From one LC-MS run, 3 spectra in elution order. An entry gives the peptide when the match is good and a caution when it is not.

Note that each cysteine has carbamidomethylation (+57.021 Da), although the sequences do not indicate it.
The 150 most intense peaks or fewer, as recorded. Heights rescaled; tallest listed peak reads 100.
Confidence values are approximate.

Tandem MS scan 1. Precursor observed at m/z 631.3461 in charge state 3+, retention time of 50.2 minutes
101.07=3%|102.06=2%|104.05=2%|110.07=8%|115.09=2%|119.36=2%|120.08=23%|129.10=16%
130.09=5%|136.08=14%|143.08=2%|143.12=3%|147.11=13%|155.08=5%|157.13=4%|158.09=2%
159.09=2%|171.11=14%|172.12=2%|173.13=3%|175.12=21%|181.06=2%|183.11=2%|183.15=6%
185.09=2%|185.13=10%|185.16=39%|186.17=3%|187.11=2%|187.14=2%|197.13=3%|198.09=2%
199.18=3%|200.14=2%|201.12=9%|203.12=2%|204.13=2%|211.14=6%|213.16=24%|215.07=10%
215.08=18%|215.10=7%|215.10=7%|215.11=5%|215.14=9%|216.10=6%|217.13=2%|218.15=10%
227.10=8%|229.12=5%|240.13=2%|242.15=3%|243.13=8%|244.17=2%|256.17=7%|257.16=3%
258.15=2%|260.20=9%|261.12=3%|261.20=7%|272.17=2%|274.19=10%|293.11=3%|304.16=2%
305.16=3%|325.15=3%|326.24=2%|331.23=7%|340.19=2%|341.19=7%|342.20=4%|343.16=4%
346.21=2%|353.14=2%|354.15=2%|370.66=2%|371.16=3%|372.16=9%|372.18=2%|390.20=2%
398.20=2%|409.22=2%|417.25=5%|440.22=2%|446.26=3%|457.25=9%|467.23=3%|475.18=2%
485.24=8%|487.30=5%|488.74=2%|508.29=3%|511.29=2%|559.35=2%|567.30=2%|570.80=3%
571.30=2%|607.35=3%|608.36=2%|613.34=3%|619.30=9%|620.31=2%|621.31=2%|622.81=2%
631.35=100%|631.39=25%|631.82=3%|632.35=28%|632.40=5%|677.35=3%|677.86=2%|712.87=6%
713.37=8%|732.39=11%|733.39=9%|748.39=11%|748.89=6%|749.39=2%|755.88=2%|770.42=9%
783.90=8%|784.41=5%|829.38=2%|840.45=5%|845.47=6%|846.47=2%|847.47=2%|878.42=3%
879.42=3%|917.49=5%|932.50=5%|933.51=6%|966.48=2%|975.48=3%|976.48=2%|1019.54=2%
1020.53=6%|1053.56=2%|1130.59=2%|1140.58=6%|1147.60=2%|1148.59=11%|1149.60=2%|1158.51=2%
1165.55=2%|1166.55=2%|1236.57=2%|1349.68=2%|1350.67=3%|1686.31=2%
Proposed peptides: no confident match
Observed mass: 1891.016 Da

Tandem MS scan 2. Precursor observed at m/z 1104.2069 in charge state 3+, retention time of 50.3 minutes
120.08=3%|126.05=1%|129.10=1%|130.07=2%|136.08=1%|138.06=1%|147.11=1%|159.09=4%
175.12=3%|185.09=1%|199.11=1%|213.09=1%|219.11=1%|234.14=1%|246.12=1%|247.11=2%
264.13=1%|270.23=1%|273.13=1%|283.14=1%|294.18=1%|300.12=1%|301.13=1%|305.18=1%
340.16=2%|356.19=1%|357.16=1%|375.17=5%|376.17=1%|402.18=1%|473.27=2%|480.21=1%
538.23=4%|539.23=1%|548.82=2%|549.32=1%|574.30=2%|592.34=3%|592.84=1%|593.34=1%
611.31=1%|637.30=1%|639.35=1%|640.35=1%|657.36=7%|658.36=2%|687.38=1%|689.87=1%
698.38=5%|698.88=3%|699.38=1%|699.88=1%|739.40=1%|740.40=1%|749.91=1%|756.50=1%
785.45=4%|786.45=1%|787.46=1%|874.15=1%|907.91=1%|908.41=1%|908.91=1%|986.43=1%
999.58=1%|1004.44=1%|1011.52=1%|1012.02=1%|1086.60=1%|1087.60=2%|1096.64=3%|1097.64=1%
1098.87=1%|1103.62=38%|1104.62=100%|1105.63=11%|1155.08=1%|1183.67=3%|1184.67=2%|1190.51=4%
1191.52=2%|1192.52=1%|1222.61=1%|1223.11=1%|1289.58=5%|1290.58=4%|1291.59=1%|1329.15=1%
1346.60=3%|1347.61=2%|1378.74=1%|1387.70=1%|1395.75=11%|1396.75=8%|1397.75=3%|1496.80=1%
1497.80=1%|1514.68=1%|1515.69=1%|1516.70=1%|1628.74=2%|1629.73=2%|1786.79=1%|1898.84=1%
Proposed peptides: unassigned
Observed mass: 3309.599 Da

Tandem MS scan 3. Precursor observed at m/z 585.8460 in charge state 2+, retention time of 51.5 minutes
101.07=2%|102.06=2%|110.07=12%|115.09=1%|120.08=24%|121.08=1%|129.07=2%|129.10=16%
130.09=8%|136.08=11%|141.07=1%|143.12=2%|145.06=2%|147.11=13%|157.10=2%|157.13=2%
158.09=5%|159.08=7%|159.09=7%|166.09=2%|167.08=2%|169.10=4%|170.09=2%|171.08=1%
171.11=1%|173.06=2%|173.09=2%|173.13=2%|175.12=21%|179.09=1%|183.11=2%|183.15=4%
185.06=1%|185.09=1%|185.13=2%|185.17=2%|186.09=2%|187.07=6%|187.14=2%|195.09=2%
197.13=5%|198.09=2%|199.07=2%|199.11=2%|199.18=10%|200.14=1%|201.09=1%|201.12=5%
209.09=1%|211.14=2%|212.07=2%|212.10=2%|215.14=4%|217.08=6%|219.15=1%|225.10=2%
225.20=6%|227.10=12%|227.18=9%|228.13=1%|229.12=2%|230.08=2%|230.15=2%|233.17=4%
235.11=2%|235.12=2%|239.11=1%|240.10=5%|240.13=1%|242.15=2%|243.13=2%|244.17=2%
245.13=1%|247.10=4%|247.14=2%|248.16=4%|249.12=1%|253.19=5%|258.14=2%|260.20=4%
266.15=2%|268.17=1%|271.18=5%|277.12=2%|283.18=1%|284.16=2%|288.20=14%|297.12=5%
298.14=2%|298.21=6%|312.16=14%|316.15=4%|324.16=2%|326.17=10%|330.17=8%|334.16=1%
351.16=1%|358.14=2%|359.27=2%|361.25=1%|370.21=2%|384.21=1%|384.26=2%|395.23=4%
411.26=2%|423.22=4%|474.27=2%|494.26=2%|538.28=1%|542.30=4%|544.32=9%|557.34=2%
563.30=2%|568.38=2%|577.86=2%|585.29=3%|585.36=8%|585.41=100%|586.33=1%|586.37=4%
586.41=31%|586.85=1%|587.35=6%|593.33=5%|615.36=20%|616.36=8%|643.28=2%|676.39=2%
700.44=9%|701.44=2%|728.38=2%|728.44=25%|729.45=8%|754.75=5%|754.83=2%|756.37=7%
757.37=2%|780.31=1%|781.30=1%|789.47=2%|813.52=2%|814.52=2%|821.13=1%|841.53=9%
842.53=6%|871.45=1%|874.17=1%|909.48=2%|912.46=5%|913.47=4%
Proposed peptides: unassigned
Observed mass: 1169.677 Da

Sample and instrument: Protease used: trypsin. Fragmented using HCD.